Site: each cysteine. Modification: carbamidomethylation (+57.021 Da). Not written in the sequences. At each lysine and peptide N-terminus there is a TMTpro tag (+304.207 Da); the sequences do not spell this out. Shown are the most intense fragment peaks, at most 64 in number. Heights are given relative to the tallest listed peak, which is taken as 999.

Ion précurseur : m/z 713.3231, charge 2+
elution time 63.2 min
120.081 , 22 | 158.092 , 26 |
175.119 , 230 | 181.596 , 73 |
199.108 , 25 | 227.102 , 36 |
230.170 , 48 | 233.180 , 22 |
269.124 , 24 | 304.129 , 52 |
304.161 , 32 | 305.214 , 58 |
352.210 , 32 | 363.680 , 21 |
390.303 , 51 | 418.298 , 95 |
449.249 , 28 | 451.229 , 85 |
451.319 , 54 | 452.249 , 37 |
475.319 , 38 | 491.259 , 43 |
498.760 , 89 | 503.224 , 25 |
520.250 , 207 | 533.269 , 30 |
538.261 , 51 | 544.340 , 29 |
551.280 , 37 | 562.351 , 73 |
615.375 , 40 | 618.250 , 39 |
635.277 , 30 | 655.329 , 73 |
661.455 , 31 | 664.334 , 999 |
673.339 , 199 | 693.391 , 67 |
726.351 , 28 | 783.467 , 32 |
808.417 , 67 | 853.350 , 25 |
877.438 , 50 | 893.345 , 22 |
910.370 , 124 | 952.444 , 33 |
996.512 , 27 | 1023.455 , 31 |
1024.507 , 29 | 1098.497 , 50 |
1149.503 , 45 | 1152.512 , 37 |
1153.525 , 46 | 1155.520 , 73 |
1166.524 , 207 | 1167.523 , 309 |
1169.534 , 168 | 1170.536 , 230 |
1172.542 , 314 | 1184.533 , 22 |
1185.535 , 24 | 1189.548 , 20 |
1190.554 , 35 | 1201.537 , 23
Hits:
1. LGSMDS[Phospho]FER (high)
PTMs: phosphorylation on S6
Theoretical neutral mass: 1424.6332 Da
Error: -1.1 ppm
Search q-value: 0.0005
Protein: TBC1 domain family member 4 (Tbc1d4, Q8BYJ6)
Precursor neutral mass: 1424.632 Da
Stretches of unproven order: none
Ion assignments:
imm F: 120.081
y1-NH3: 158.092
y1: 175.119
y2: 304.161
tag ion: 305.214
a1: 390.303
b1: 418.298
y3: 451.229
b2: 475.319
y4-H3PO4: 520.250
b3-H2O: 544.340
b3: 562.351
y5-H3PO4: 635.277
p-H3PO4 2+: 664.334
b4: 693.391
b5: 808.417
y7-H3PO4: 853.350
b6-H3PO4: 877.438
y8-H3PO4: 910.370
b7-H3PO4: 1024.507

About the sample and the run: Sample origin: Mus musculus. Proteins were digested with trypsin. Fragmentation was done with HCD.